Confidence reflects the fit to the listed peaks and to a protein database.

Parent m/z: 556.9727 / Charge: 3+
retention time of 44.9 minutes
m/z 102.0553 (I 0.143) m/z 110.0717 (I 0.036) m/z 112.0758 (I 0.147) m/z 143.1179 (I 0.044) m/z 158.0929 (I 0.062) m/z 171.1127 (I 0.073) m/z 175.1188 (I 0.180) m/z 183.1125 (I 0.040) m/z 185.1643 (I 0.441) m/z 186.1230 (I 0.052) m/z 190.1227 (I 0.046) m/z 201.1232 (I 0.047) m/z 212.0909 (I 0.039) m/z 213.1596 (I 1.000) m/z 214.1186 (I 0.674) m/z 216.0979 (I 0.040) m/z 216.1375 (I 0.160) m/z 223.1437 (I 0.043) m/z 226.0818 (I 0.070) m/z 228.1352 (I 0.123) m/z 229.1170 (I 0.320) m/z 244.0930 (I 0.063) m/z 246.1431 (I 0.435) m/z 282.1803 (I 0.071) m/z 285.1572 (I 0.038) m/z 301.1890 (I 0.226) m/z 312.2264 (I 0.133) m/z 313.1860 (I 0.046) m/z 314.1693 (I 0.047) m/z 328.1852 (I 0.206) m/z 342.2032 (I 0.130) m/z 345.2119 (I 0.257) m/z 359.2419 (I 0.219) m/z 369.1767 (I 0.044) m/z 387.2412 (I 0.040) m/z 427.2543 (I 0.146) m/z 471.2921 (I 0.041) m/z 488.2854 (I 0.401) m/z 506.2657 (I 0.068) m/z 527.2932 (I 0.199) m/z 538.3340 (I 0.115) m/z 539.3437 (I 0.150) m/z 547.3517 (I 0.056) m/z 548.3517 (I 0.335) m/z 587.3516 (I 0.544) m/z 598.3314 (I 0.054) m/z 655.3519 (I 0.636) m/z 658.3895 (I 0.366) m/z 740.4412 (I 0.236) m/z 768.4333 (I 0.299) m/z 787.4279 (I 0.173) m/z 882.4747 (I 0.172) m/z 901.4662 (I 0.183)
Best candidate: RQIEAGLNEAVELAR
Certainty: secure, 99%
Alternative assignments: -
Mods: none | Elemental formula: C70H121N23O24 | Error: +0.5 ppm | Intensity explained: 44% | Residues whose order the peaks leave open: R1-E4, L13-A14
Peaks accounted for:
m/z 102.0553 (I 0.143)(immonium E) m/z 110.0717 (I 0.036)(?) m/z 112.0758 (I 0.147)(?) m/z 143.1179 (I 0.044)(?) m/z 158.0929 (I 0.062)(y1-NH3) m/z 171.1127 (I 0.073)(?) m/z 175.1188 (I 0.180)(y1) m/z 183.1125 (I 0.040)(?) m/z 185.1643 (I 0.441)(?) m/z 186.1230 (I 0.052)(?) m/z 190.1227 (I 0.046)(?) m/z 201.1232 (I 0.047)(?) m/z 212.0909 (I 0.039)(?) m/z 213.1596 (I 1.000)(?) m/z 214.1186 (I 0.674)(?) m/z 216.0979 (I 0.040)(?) m/z 216.1375 (I 0.160)(?) m/z 223.1437 (I 0.043)(?) m/z 226.0818 (I 0.070)(?) m/z 228.1352 (I 0.123)(?) m/z 229.1170 (I 0.320)(?) m/z 244.0930 (I 0.063)(?) m/z 246.1431 (I 0.435)(?) m/z 282.1803 (I 0.071)(?) m/z 285.1572 (I 0.038)(internal-GLN) m/z 301.1890 (I 0.226)(?) m/z 312.2264 (I 0.133)(?) m/z 313.1860 (I 0.046)(?) m/z 314.1693 (I 0.047)(internal-IEA) m/z 328.1852 (I 0.206)(b6++) m/z 342.2032 (I 0.130)(internal-VEL) m/z 345.2119 (I 0.257)(?) m/z 359.2419 (I 0.219)(y3) m/z 369.1767 (I 0.044)(?) m/z 387.2412 (I 0.040)(?) m/z 427.2543 (I 0.146)(?) m/z 471.2921 (I 0.041)(?) m/z 488.2854 (I 0.401)(y4) m/z 506.2657 (I 0.068)(b9++) m/z 527.2932 (I 0.199)(b4) m/z 538.3340 (I 0.115)(?) m/z 539.3437 (I 0.150)(?) m/z 547.3517 (I 0.056)(?) m/z 548.3517 (I 0.335)(?) m/z 587.3516 (I 0.544)(y5) m/z 598.3314 (I 0.054)(b5) m/z 655.3519 (I 0.636)(b6) m/z 658.3895 (I 0.366)(y6) m/z 740.4412 (I 0.236)(a7) m/z 768.4333 (I 0.299)(b7) m/z 787.4279 (I 0.173)(y7) m/z 882.4747 (I 0.172)(b8) m/z 901.4662 (I 0.183)(y8)

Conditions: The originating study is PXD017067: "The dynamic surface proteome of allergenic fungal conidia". The digesting enzyme was trypsin. Instrument = Q Exactive.